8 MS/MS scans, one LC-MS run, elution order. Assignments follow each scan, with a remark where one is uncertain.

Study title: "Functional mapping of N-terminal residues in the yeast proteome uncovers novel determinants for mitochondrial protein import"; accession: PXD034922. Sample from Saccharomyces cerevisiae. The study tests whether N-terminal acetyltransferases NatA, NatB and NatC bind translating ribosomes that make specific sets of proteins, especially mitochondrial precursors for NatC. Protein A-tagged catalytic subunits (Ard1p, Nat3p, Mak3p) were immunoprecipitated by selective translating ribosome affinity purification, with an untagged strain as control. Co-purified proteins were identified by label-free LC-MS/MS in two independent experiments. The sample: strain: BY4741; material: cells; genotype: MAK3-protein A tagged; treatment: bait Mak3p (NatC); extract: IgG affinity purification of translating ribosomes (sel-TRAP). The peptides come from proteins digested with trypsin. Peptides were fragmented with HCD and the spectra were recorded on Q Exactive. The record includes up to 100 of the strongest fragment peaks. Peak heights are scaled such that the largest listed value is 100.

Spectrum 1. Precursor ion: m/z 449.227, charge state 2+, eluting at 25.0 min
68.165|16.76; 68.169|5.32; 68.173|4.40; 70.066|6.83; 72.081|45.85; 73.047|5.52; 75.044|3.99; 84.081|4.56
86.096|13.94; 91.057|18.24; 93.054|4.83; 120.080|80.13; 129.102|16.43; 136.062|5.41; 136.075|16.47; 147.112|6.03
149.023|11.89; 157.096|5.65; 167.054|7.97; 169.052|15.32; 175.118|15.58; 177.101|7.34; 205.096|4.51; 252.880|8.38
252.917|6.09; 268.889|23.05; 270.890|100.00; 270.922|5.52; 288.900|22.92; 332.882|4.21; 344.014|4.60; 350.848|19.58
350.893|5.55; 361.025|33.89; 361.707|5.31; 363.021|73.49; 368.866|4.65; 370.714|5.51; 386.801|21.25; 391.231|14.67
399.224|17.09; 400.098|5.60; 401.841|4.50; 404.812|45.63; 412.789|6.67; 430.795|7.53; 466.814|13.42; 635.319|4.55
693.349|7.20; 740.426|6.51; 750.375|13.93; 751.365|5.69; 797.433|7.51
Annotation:
147.112	y1 +K
391.231	y3 +PF
693.349	y6 +SSQ
750.375	y7 +G
205.096	b2 +FG
129.102	y1-H2O
177.101	a2
70.066	P immonium
84.081	K-NH3 immonium
120.080	F immonium
Candidate: FGSSQPFK
Match probability: 0.95
PTMs: none
Formula: C42H60N10O12
Share of listed intensity explained: 20%
Precursor neutral mass: 896.439 Da
Order taken from the database: S3-Q5, P6-F7

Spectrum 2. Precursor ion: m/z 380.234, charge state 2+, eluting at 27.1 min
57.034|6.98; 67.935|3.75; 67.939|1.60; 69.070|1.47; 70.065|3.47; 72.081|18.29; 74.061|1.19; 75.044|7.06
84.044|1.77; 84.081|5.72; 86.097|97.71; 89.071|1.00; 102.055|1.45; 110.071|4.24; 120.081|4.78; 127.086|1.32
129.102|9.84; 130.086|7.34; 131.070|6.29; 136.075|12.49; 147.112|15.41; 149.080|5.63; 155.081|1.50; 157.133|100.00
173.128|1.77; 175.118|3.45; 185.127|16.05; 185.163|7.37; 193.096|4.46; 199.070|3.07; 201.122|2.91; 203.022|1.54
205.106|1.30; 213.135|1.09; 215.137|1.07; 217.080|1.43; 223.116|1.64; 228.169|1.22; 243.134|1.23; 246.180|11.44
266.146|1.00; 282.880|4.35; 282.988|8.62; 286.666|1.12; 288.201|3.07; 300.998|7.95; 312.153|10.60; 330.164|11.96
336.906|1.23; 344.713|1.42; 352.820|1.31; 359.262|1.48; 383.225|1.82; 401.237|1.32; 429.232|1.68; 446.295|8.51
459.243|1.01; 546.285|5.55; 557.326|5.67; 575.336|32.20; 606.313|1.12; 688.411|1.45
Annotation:
147.112	y1 +K
246.180	y2 +V
359.262	y3 +L
446.295	y4 +S
575.336	y5 +E
344.713	y6²⁺ +I
185.127	b2 +AI
129.102	y1-H2O
130.086	y1-NH3
228.169	y2-H2O
215.137	y4-NH3²⁺
557.326	y5-H2O
157.133	a2
173.128	int SL-CO
199.070	int ES-H2O
201.122	int SL
217.080	int ES
243.134	int IE
312.153	int IES-H2O
330.164	int IES
429.232	int ESLV
72.081	V immonium
84.044	E-H2O immonium
84.081	K-NH3 immonium
86.097	L/I immonium
102.055	E immonium
Candidate: AIESLVK
Match probability: 0.99
PTMs: none
Formula: C34H62N8O11
Share of listed intensity explained: 75%
Precursor neutral mass: 758.453 Da
Order taken from the database: none

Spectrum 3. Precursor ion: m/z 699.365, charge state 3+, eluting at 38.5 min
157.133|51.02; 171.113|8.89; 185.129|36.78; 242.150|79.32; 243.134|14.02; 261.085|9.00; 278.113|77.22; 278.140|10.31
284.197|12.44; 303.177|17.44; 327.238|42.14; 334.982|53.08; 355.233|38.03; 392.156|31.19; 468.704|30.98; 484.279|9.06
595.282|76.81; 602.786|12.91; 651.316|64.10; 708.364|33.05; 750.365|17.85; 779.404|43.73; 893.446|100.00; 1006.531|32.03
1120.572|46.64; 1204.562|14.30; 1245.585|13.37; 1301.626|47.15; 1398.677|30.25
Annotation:
1204.562	y10
602.786	y10²⁺
1301.626	y11 +P
651.316	y11²⁺
1398.677	y12 +P
750.365	y13²⁺ +T
185.129	b2 +AL
242.150	b3 +G
355.233	b4 +L
157.133	a2
327.238	a4
284.197	int LGL
Candidate: ALGLLETPPPQESTEKEEK
Match probability: 0.90
PTMs: none
Formula: C91H150N22O34
Share of listed intensity explained: 42%
Precursor neutral mass: 2095.073 Da
Order taken from the database: A1-L2, L5-E6, P10-K19

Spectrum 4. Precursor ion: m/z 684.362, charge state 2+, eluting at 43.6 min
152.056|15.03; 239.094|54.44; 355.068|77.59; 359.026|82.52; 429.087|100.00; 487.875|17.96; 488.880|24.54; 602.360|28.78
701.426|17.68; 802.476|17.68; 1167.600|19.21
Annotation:
602.360	y6
701.426	y7 +V
802.476	y8 +T
1167.600	y11 +DSY
Candidate: ISDSYTVATVVGR
Match probability: 0.90
PTMs: none
Formula: C59H98N16O21
Share of listed intensity explained: 18%
Precursor neutral mass: 1366.709 Da
Order taken from the database: I1-S2, D3-Y5, A8-R13

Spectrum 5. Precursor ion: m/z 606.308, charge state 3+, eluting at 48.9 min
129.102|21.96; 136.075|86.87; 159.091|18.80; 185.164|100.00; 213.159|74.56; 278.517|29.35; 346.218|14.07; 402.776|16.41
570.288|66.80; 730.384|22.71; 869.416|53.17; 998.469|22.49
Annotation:
570.288	y4
869.416	y7 +GNQ
213.159	b2 +LV
129.102	y1-H2O
185.164	a2
136.075	Y immonium
Candidate: LVVISDASYGNQPYYK
Match probability: 0.60
Precursor neutral mass: 1815.902 Da

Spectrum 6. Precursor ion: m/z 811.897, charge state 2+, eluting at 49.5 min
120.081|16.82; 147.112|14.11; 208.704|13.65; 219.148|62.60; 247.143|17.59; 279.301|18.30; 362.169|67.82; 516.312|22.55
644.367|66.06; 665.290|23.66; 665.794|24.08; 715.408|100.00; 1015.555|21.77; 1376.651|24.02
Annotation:
147.112	y1 +K
516.312	y5
644.367	y7 +GA
715.408	y8 +A
1015.555	y11 +SNV
1376.651	y14 +DMD
247.143	b2 +VF
362.169	b3 +D
219.148	a2
120.081	F immonium
Candidate: VFDMDSNVAGAAGQIK
Match probability: 0.90
PTMs: none
Formula: C69H111N19O24S
Share of listed intensity explained: 84%
Precursor neutral mass: 1621.779 Da
Order taken from the database: V1-F2, M4-D5, S6-V8, G10-A11, A12-I15

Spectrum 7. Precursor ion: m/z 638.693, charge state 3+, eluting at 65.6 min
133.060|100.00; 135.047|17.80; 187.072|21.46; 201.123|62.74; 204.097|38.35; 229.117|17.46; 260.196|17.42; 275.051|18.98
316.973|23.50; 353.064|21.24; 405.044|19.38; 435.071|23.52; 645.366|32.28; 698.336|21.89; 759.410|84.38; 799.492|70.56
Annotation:
260.196	y2 +LK
799.492	y7
645.366	b5
759.410	b6 +N
Candidate: VRFELNLQDPIITDLK
Match probability: 0.90
PTMs: none
Formula: C87H144N22O26
Share of listed intensity explained: 35%
Precursor neutral mass: 1913.057 Da
Order taken from the database: V1-L5, L7-D9, P10-D14, L15-K16

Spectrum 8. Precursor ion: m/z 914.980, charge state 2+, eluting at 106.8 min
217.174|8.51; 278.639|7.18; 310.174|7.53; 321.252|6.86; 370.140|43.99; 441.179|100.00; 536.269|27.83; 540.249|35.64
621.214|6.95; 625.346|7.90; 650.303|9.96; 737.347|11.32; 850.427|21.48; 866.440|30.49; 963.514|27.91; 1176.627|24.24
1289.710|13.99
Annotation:
850.427	y7
963.514	y8 +I
1176.627	y10 +VN
866.440	b7
Candidate: FFARMVNISIYQPSR
Match probability: 0.60
Precursor neutral mass: 1827.945 Da